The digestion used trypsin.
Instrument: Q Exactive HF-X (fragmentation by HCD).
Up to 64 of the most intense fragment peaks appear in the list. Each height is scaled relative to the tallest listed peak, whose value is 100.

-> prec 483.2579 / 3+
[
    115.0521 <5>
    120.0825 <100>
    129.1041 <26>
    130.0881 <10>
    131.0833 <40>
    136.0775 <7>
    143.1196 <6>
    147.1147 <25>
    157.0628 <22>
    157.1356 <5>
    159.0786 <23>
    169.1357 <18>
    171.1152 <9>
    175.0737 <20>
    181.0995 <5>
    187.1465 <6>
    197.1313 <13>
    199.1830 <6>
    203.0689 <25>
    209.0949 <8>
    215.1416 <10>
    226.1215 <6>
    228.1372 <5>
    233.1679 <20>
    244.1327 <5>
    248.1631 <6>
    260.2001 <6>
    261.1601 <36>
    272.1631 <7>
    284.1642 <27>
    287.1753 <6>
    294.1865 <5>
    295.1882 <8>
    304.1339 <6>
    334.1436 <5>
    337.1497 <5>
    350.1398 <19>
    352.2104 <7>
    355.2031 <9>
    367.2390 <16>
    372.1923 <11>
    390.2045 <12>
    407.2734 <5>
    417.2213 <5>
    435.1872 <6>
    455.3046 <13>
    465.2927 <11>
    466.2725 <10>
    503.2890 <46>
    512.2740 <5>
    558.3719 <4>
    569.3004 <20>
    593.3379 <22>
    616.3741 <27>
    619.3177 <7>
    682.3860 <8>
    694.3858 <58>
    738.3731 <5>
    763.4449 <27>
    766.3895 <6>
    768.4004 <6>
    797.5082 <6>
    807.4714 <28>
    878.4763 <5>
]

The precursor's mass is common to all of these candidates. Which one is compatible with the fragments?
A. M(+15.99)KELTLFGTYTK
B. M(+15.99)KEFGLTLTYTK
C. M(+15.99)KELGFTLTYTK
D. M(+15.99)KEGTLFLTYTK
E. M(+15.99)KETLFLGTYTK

Candidate E: M(+15.99)KETLFLGTYTK. Totals of matched b and y ions: 5 for A, 3 for B, 3 for C, 3 for D and 7 for E.

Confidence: good, 90%
Matched peaks:
  120.0825 Imm-F
  129.1041 y1-H2O
  130.0881 y1-NH3
  136.0775 Imm-Y
  147.1147 y1
  248.1631 y2
  512.2740 y4
  569.3004 y5
  619.3177 b5
  682.3860 y6
  766.3895 b6
Likely also present: SAITGEFIK (2+, m/z 483.27): b2 159.0786, y2 260.2001, b3 272.1631, y3 407.2734, y5 593.3379, y6 694.3858, y7 807.4714